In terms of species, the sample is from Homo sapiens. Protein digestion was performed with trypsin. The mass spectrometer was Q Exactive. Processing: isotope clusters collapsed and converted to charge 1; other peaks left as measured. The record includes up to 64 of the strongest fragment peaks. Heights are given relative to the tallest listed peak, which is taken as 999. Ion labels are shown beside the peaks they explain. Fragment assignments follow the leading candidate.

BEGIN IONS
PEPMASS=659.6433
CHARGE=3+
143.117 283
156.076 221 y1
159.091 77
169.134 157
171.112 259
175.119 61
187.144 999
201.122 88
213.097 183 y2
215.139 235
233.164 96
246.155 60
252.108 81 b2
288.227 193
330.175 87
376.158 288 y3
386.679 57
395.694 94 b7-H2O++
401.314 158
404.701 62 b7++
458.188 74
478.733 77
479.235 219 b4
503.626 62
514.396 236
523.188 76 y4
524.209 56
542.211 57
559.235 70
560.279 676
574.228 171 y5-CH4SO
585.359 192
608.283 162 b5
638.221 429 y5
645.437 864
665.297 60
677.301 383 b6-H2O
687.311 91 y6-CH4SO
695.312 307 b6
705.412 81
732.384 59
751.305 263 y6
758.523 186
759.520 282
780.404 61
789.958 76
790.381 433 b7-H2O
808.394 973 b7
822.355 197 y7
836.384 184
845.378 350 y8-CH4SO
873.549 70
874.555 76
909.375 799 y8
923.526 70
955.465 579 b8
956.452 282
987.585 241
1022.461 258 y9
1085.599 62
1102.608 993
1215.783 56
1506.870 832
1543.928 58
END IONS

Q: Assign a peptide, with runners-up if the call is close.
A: {"HNQVESIFLSAIDM[Oxidation]YGH": 0.99}

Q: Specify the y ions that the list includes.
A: y1, y2, y3, y4, y5, y6, y7, y8 and y9.

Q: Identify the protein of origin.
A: Acetyl-CoA carboxylase 1 (ACACA, Q13085), residues 1097 to 1113 (other genes whose proteins hold it: 1).